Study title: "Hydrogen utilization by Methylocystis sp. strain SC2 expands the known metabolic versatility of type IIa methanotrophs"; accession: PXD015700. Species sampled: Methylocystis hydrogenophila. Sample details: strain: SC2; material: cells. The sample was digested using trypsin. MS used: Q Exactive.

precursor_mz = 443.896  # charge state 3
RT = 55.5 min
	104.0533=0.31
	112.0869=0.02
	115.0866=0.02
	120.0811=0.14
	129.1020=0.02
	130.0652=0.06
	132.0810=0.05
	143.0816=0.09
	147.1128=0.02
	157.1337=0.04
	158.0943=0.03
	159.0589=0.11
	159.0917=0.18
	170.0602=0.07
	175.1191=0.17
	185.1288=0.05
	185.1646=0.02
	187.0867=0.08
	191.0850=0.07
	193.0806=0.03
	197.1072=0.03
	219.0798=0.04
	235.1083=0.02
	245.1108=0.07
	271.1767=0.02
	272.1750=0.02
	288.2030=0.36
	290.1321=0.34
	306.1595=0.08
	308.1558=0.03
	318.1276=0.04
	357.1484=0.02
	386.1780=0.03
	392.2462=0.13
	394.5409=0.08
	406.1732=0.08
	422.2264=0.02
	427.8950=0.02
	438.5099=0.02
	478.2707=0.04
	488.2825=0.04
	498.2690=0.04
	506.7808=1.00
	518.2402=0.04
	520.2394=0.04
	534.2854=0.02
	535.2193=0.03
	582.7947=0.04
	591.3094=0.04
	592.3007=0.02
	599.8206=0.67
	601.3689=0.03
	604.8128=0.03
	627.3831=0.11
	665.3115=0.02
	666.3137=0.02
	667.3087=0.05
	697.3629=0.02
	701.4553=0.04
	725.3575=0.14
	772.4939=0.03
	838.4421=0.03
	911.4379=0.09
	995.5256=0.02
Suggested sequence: MWGGDRPLEIR (prob. 99%)
Chemical formula: C58H92N18O16S; Intensity explained: 63%; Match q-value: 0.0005; Protein: Ribosomal silencing factor RsfS (rsfS, A0A3G8M635); Residues: 130-140; Precursor neutral mass: 1328.666 Da
Labelled peaks:
	104.0533=0.31 Imm-M
	112.0869=0.02 Imm-R-NH3
	115.0866=0.02 ?
	120.0811=0.14 ?
	129.1020=0.02 ?
	130.0652=0.06 ?
	132.0810=0.05 ?
	143.0816=0.09 ?
	147.1128=0.02 ?
	157.1337=0.04 ?
	158.0943=0.03 y1-NH3
	159.0589=0.11 ?
	159.0917=0.18 Imm-W
	170.0602=0.07 ?
	175.1191=0.17 y1
	185.1288=0.05 ?
	185.1646=0.02 ?
	187.0867=0.08 ?
	191.0850=0.07 ?
	193.0806=0.03 ?
	197.1072=0.03 ?
	219.0798=0.04 ?
	235.1083=0.02 ?
	245.1108=0.07 ?
	271.1767=0.02 y2-NH3
	272.1750=0.02 ?
	288.2030=0.36 y2
	290.1321=0.34 a2
	306.1595=0.08 ?
	308.1558=0.03 ?
	318.1276=0.04 b2
	357.1484=0.02 ?
	386.1780=0.03 int GGDR
	392.2462=0.13 y6^2
	394.5409=0.08 ?
	406.1732=0.08 ?
	422.2264=0.02 ?
	427.8950=0.02 ?
	438.5099=0.02 ?
	478.2707=0.04 y8^2
	488.2825=0.04 ?
	498.2690=0.04 y9-NH3^2
	506.7808=1.00 y9^2
	518.2402=0.04 ?
	520.2394=0.04 ?
	534.2854=0.02 ?
	535.2193=0.03 ?
	582.7947=0.04 ?
	591.3094=0.04 y10-NH3^2
	592.3007=0.02 ?
	599.8206=0.67 y10^2
	601.3689=0.03 ?
	604.8128=0.03 ?
	627.3831=0.11 y5
	665.3115=0.02 ?
	666.3137=0.02 ?
	667.3087=0.05 ?
	697.3629=0.02 ?
	701.4553=0.04 ?
	725.3575=0.14 ?
	772.4939=0.03 ?
	838.4421=0.03 ?
	911.4379=0.09 ?
	995.5256=0.02 y9-NH3